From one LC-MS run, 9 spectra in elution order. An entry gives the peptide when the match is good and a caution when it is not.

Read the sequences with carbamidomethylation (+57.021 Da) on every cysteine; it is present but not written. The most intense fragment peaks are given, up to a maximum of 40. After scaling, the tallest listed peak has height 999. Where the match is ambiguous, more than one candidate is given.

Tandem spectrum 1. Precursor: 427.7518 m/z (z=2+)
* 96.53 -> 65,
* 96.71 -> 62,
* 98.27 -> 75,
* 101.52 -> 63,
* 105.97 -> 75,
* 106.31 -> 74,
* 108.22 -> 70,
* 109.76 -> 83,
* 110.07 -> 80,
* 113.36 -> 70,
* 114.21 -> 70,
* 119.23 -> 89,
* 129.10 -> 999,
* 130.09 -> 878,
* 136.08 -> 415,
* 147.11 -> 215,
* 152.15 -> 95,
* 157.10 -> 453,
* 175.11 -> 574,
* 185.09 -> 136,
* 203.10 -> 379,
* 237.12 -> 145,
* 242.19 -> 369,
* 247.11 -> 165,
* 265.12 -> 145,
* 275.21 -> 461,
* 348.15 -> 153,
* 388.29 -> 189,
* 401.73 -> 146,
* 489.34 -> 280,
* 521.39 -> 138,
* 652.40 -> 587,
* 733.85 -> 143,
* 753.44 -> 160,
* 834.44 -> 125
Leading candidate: TTYTIKK (prob. 0.99)
Error: -2.2 ppm
Annotated peaks:
* 96.53 -> 65 [none],
* 96.71 -> 62 [none],
* 98.27 -> 75 [none],
* 101.52 -> 63 [none],
* 105.97 -> 75 [none],
* 106.31 -> 74 [none],
* 108.22 -> 70 [none],
* 109.76 -> 83 [none],
* 110.07 -> 80 [none],
* 113.36 -> 70 [none],
* 114.21 -> 70 [none],
* 119.23 -> 89 [none],
* 129.10 -> 999 [y1-H2O],
* 130.09 -> 878 [y1-NH3],
* 136.08 -> 415 [Imm-Y],
* 147.11 -> 215 [y1],
* 152.15 -> 95 [none],
* 157.10 -> 453 [none],
* 175.11 -> 574 [a2],
* 185.09 -> 136 [b2-H2O],
* 203.10 -> 379 [b2],
* 237.12 -> 145 [int(TY-CO)],
* 242.19 -> 369 [int(IK)],
* 247.11 -> 165 [int(TY-H2O)],
* 265.12 -> 145 [int(TY)],
* 275.21 -> 461 [y2],
* 348.15 -> 153 [b3-H2O],
* 388.29 -> 189 [y3],
* 401.73 -> 146 [none],
* 489.34 -> 280 [y4],
* 521.39 -> 138 [none],
* 652.40 -> 587 [y5],
* 733.85 -> 143 [none],
* 753.44 -> 160 [y6],
* 834.44 -> 125 [none]

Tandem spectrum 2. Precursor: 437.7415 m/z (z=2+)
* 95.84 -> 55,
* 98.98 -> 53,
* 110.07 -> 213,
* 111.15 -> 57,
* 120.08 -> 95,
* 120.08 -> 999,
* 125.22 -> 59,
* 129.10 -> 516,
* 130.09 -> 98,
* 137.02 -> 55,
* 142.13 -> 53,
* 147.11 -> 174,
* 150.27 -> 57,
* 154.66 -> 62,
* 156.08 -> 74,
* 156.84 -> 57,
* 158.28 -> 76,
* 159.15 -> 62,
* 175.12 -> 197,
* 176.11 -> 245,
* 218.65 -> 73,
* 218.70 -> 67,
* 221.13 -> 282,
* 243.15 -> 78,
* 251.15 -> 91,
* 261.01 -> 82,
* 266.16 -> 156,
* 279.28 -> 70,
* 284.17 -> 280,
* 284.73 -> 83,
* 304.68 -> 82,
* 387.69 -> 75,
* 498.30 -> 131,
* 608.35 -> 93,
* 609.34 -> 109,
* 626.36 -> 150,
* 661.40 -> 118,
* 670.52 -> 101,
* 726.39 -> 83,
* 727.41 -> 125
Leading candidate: FTQTLHK (prob. 0.98)
Error: -2.7 ppm
Annotated peaks:
* 95.84 -> 55 [none],
* 98.98 -> 53 [none],
* 110.07 -> 213 [Imm-H],
* 111.15 -> 57 [none],
* 120.08 -> 95 [none],
* 120.08 -> 999 [Imm-F],
* 125.22 -> 59 [none],
* 129.10 -> 516 [y1-H2O],
* 130.09 -> 98 [y1-NH3],
* 137.02 -> 55 [none],
* 142.13 -> 53 [none],
* 147.11 -> 174 [y1],
* 150.27 -> 57 [none],
* 154.66 -> 62 [none],
* 156.08 -> 74 [none],
* 156.84 -> 57 [none],
* 158.28 -> 76 [none],
* 159.15 -> 62 [none],
* 175.12 -> 197 [none],
* 176.11 -> 245 [none],
* 218.65 -> 73 [none],
* 218.70 -> 67 [none],
* 221.13 -> 282 [a2],
* 243.15 -> 78 [none],
* 251.15 -> 91 [int(LH)],
* 261.01 -> 82 [none],
* 266.16 -> 156 [y2-H2O],
* 279.28 -> 70 [none],
* 284.17 -> 280 [y2],
* 284.73 -> 83 [none],
* 304.68 -> 82 [y5-H2O²⁺],
* 387.69 -> 75 [none],
* 498.30 -> 131 [y4],
* 608.35 -> 93 [y5-H2O],
* 609.34 -> 109 [y5-NH3],
* 626.36 -> 150 [y5],
* 661.40 -> 118 [none],
* 670.52 -> 101 [none],
* 726.39 -> 83 [none],
* 727.41 -> 125 [y6]

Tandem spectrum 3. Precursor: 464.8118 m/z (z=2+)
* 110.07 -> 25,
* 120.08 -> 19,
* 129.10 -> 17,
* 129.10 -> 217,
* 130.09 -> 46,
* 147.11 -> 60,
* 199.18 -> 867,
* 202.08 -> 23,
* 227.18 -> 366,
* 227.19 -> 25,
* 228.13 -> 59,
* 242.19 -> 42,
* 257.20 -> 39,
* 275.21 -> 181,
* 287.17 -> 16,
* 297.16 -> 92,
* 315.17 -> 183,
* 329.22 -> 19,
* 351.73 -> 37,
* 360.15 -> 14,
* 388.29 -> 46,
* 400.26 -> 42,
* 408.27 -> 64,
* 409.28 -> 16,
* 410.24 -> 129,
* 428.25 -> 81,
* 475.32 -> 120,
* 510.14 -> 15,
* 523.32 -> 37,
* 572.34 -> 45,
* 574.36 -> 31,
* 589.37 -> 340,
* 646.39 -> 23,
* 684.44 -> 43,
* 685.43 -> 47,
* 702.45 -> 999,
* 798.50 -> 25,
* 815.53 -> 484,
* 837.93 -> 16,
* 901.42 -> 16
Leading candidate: ILINSLKK (prob. 0.99)
Error: -2.9 ppm
Annotated peaks:
* 110.07 -> 25 [none],
* 120.08 -> 19 [none],
* 129.10 -> 17 [none],
* 129.10 -> 217 [y1-H2O],
* 130.09 -> 46 [y1-NH3],
* 147.11 -> 60 [y1],
* 199.18 -> 867 [a2],
* 202.08 -> 23 [int(NS)],
* 227.18 -> 366 [b2],
* 227.19 -> 25 [none],
* 228.13 -> 59 [int(IN)],
* 242.19 -> 42 [int(LK)],
* 257.20 -> 39 [y2-H2O],
* 275.21 -> 181 [y2],
* 287.17 -> 16 [none],
* 297.16 -> 92 [int(INS-H2O)],
* 315.17 -> 183 [int(INS)],
* 329.22 -> 19 [int(SLK)],
* 351.73 -> 37 [y6²⁺],
* 360.15 -> 14 [none],
* 388.29 -> 46 [y3],
* 400.26 -> 42 [none],
* 408.27 -> 64 [y7²⁺],
* 409.28 -> 16 [none],
* 410.24 -> 129 [none],
* 428.25 -> 81 [int(LINS)],
* 475.32 -> 120 [y4],
* 510.14 -> 15 [none],
* 523.32 -> 37 [b5-H2O],
* 572.34 -> 45 [y5-NH3],
* 574.36 -> 31 [none],
* 589.37 -> 340 [y5],
* 646.39 -> 23 [none],
* 684.44 -> 43 [y6-H2O],
* 685.43 -> 47 [y6-NH3],
* 702.45 -> 999 [y6],
* 798.50 -> 25 [y7-NH3],
* 815.53 -> 484 [y7],
* 837.93 -> 16 [none],
* 901.42 -> 16 [none]

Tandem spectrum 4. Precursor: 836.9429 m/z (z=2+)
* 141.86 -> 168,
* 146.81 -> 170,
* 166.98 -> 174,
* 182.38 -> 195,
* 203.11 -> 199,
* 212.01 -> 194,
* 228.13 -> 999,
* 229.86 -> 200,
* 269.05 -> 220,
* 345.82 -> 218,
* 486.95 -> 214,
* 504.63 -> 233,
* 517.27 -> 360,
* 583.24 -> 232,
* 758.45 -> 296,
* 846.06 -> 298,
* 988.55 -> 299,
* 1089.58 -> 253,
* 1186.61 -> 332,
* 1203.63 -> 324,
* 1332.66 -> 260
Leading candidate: LNLENTTEKINQQK (prob. 0.99)
Error: -4.7 ppm
Annotated peaks:
* 141.86 -> 168 [none],
* 146.81 -> 170 [none],
* 166.98 -> 174 [none],
* 182.38 -> 195 [none],
* 203.11 -> 199 [none],
* 212.01 -> 194 [none],
* 228.13 -> 999 [b2],
* 229.86 -> 200 [none],
* 269.05 -> 220 [none],
* 345.82 -> 218 [none],
* 486.95 -> 214 [none],
* 504.63 -> 233 [none],
* 517.27 -> 360 [y4],
* 583.24 -> 232 [none],
* 758.45 -> 296 [y6],
* 846.06 -> 298 [none],
* 988.55 -> 299 [y8],
* 1089.58 -> 253 [y9],
* 1186.61 -> 332 [y10-NH3],
* 1203.63 -> 324 [y10],
* 1332.66 -> 260 [y11]

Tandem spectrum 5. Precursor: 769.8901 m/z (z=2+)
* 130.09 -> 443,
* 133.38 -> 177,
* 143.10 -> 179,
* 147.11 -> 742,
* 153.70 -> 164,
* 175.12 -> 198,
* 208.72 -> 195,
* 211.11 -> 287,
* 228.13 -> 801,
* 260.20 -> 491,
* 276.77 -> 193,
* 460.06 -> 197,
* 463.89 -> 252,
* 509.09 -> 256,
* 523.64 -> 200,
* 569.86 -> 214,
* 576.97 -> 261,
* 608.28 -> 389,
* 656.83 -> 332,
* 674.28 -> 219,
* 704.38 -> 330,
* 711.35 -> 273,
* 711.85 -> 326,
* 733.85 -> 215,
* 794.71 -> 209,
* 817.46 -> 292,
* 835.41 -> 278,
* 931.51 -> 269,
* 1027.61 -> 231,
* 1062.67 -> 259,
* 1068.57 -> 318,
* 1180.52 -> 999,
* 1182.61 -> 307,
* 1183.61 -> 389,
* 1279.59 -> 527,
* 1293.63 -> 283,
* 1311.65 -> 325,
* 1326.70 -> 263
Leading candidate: VQEGGHNIETDVIK (prob. 0.99)
Error: -5.2 ppm
Annotated peaks:
* 130.09 -> 443 [y1-NH3],
* 133.38 -> 177 [none],
* 143.10 -> 179 [none],
* 147.11 -> 742 [y1],
* 153.70 -> 164 [none],
* 175.12 -> 198 [none],
* 208.72 -> 195 [none],
* 211.11 -> 287 [b2-NH3],
* 228.13 -> 801 [b2],
* 260.20 -> 491 [y2],
* 276.77 -> 193 [none],
* 460.06 -> 197 [none],
* 463.89 -> 252 [none],
* 509.09 -> 256 [none],
* 523.64 -> 200 [none],
* 569.86 -> 214 [none],
* 576.97 -> 261 [none],
* 608.28 -> 389 [b6],
* 656.83 -> 332 [none],
* 674.28 -> 219 [none],
* 704.38 -> 330 [y6],
* 711.35 -> 273 [y13-H2O²⁺],
* 711.85 -> 326 [y13-NH3²⁺],
* 733.85 -> 215 [none],
* 794.71 -> 209 [none],
* 817.46 -> 292 [y7],
* 835.41 -> 278 [b8],
* 931.51 -> 269 [y8],
* 1027.61 -> 231 [none],
* 1062.67 -> 259 [none],
* 1068.57 -> 318 [y9],
* 1180.52 -> 999 [b11],
* 1182.61 -> 307 [y11],
* 1183.61 -> 389 [y11 iso1],
* 1279.59 -> 527 [b12],
* 1293.63 -> 283 [y12-H2O],
* 1311.65 -> 325 [y12],
* 1326.70 -> 263 [none]

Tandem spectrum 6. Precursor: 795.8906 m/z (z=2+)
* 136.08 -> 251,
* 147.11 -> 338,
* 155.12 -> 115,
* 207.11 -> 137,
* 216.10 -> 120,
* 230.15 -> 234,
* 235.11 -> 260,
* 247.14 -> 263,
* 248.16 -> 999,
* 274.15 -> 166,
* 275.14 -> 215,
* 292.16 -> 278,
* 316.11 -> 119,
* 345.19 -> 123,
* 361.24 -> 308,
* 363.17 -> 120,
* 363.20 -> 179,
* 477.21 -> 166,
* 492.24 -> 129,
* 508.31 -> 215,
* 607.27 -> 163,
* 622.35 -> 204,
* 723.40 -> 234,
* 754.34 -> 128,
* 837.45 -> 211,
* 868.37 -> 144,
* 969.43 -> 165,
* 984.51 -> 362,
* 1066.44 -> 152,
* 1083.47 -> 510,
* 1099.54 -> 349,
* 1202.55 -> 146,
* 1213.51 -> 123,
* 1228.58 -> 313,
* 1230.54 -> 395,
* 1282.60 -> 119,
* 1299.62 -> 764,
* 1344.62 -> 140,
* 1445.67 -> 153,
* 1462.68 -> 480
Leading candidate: KYAEDFNTNFITK (prob. 0.99)
Error: -3.7 ppm
Annotated peaks:
* 136.08 -> 251 [Imm-Y],
* 147.11 -> 338 [y1],
* 155.12 -> 115 [none],
* 207.11 -> 137 [int(YA-CO)],
* 216.10 -> 120 [int(NT)],
* 230.15 -> 234 [y2-H2O],
* 235.11 -> 260 [int(YA)],
* 247.14 -> 263 [none],
* 248.16 -> 999 [y2],
* 274.15 -> 166 [b2-H2O],
* 275.14 -> 215 [b2-NH3],
* 292.16 -> 278 [b2],
* 316.11 -> 119 [int(AED)],
* 345.19 -> 123 [b3-H2O],
* 361.24 -> 308 [y3],
* 363.17 -> 120 [int(FNT)],
* 363.20 -> 179 [b3],
* 477.21 -> 166 [int(FNTN)],
* 492.24 -> 129 [b4],
* 508.31 -> 215 [y4],
* 607.27 -> 163 [b5],
* 622.35 -> 204 [y5],
* 723.40 -> 234 [y6],
* 754.34 -> 128 [b6],
* 837.45 -> 211 [y7],
* 868.37 -> 144 [none],
* 969.43 -> 165 [b8],
* 984.51 -> 362 [y8],
* 1066.44 -> 152 [b9-NH3],
* 1083.47 -> 510 [b9],
* 1099.54 -> 349 [y9],
* 1202.55 -> 146 [a10],
* 1213.51 -> 123 [b10-NH3],
* 1228.58 -> 313 [y10],
* 1230.54 -> 395 [b10],
* 1282.60 -> 119 [y11-NH3],
* 1299.62 -> 764 [y11],
* 1344.62 -> 140 [none],
* 1445.67 -> 153 [none],
* 1462.68 -> 480 [y12]

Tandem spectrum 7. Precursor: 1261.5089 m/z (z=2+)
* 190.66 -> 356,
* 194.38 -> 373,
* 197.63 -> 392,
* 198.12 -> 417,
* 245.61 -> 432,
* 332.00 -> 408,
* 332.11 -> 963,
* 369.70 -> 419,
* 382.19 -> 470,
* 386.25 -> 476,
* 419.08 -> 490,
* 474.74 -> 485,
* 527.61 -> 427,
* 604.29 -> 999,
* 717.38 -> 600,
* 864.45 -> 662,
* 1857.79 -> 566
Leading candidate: SDEINDEGTNSM[Oxidation]M[Oxidation]SDFIAEQEK (prob. 0.60); none of these (prob. 0.40)
Annotated peaks:
* 190.66 -> 356 [none],
* 194.38 -> 373 [none],
* 197.63 -> 392 [none],
* 198.12 -> 417 [none],
* 245.61 -> 432 [none],
* 332.00 -> 408 [none],
* 332.11 -> 963 [b3],
* 369.70 -> 419 [none],
* 382.19 -> 470 [none],
* 386.25 -> 476 [none],
* 419.08 -> 490 [none],
* 474.74 -> 485 [none],
* 527.61 -> 427 [none],
* 604.29 -> 999 [y5],
* 717.38 -> 600 [y6],
* 864.45 -> 662 [y7],
* 1857.79 -> 566 [none]

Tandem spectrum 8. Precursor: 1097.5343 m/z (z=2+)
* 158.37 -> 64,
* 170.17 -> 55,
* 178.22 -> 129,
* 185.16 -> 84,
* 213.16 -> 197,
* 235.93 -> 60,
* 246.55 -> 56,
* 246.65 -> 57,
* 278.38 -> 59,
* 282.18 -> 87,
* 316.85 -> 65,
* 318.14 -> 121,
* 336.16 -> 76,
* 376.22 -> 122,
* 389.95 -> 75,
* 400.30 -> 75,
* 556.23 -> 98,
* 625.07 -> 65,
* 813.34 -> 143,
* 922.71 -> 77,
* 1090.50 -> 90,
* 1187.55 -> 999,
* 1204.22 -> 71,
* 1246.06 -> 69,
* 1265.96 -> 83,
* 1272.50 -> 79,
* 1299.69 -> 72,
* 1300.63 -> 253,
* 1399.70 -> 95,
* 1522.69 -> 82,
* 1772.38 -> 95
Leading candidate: LVYATCSVLPSENQEQVEK (prob. 0.90)
Error: -3.8 ppm
Annotated peaks:
* 158.37 -> 64 [none],
* 170.17 -> 55 [none],
* 178.22 -> 129 [none],
* 185.16 -> 84 [a2],
* 213.16 -> 197 [b2],
* 235.93 -> 60 [none],
* 246.55 -> 56 [none],
* 246.65 -> 57 [none],
* 278.38 -> 59 [none],
* 282.18 -> 87 [none],
* 316.85 -> 65 [none],
* 318.14 -> 121 [int(YAT-H2O)],
* 336.16 -> 76 [int(YAT)],
* 376.22 -> 122 [b3],
* 389.95 -> 75 [none],
* 400.30 -> 75 [none],
* 556.23 -> 98 [int(PSENQ)],
* 625.07 -> 65 [none],
* 813.34 -> 143 [none],
* 922.71 -> 77 [none],
* 1090.50 -> 90 [y9],
* 1187.55 -> 999 [y10],
* 1204.22 -> 71 [none],
* 1246.06 -> 69 [none],
* 1265.96 -> 83 [none],
* 1272.50 -> 79 [none],
* 1299.69 -> 72 [none],
* 1300.63 -> 253 [y11],
* 1399.70 -> 95 [y12],
* 1522.69 -> 82 [none],
* 1772.38 -> 95 [none]

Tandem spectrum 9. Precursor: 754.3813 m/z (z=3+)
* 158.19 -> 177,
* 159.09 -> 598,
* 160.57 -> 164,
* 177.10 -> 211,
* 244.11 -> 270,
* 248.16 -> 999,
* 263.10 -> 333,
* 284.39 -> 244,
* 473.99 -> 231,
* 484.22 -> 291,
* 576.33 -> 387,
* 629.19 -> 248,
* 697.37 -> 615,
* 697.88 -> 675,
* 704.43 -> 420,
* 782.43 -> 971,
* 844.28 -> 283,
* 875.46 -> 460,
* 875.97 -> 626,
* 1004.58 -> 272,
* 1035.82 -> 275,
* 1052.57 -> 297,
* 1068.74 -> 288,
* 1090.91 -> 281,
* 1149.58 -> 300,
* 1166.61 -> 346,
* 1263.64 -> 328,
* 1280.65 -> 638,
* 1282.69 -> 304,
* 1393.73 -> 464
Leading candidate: SGFGYWGILNNNAYKNTITK (prob. 0.90)
Error: -2.5 ppm
Annotated peaks:
* 158.19 -> 177 [none],
* 159.09 -> 598 [Imm-W],
* 160.57 -> 164 [none],
* 177.10 -> 211 [none],
* 244.11 -> 270 [int(WG)],
* 248.16 -> 999 [y2],
* 263.10 -> 333 [none],
* 284.39 -> 244 [none],
* 473.99 -> 231 [none],
* 484.22 -> 291 [none],
* 576.33 -> 387 [y5],
* 629.19 -> 248 [none],
* 697.37 -> 615 [y12²⁺],
* 697.88 -> 675 [y12²⁺ iso1],
* 704.43 -> 420 [y6],
* 782.43 -> 971 [y14²⁺],
* 844.28 -> 283 [none],
* 875.46 -> 460 [y15²⁺],
* 875.97 -> 626 [y15²⁺ iso1],
* 1004.58 -> 272 [none],
* 1035.82 -> 275 [none],
* 1052.57 -> 297 [y9],
* 1068.74 -> 288 [none],
* 1090.91 -> 281 [none],
* 1149.58 -> 300 [y10-NH3],
* 1166.61 -> 346 [y10],
* 1263.64 -> 328 [none],
* 1280.65 -> 638 [y11],
* 1282.69 -> 304 [none],
* 1393.73 -> 464 [y12]

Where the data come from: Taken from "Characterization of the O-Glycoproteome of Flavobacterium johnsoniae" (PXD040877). Sample origin: Flavobacterium johnsoniae UW101. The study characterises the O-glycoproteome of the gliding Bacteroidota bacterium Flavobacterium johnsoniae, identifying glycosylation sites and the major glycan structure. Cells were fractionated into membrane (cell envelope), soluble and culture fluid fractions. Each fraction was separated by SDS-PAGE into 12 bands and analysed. The sample: strain: UW101; extract: SDS-PAGE gel bands, trypsin digest. The proteins had been digested by trypsin. Instrument used: Orbitrap Fusion Lumos.